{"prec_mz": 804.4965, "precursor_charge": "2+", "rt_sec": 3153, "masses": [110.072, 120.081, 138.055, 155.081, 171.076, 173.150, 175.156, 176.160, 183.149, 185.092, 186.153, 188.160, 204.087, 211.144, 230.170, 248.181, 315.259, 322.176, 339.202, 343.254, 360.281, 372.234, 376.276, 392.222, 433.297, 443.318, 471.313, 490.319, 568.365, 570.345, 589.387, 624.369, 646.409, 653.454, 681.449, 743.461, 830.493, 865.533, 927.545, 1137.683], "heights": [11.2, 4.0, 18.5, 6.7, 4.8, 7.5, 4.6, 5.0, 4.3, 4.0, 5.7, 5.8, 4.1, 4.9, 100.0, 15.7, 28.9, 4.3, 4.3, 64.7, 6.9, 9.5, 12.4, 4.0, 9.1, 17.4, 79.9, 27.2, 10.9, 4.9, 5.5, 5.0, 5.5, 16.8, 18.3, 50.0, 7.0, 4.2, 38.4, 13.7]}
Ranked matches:
* (+229.16)-LQPLPSPGVGGK(+229.16) (99%)
Calculated mass: 1606.9812 Da
Share of listed intensity explained: 84%
Species: Homo sapiens
Observed mass: 1606.978 Da
Explained peaks: 376.276 is y1, 433.297 is y2, 490.319 is y3, 589.387 is y4, 646.409 is y5, 743.461 is y6, 372.234 is y6^2+, 830.493 is y7, 927.545 is y8, 1137.683 is y10, 343.254 is b1, 471.313 is b2, 568.365 is b3, 681.449 is b4, 865.533 is b6, 624.369 is y11-18^2+, 315.259 is a1, 443.318 is a2, 653.454 is a4, 155.081 is int(PG), 183.149 is int(PL-28), 185.092 is int(PS), 211.144 is int(PL), 339.202 is int(QPL), 230.170 is cleaved tag

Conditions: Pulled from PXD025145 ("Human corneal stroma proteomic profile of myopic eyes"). Sample source (organism): Homo sapiens. Experimental condition: run type: fraction series; material: corneal stroma tissue (surgical lenticule); clinical group: myopia; tmt channels: low myopia (3 pools) and high myopia (3 pools); fraction: fraction 14. Cleaved with trypsin. The instrument was Q Exactive, and the fragmentation method was HCD.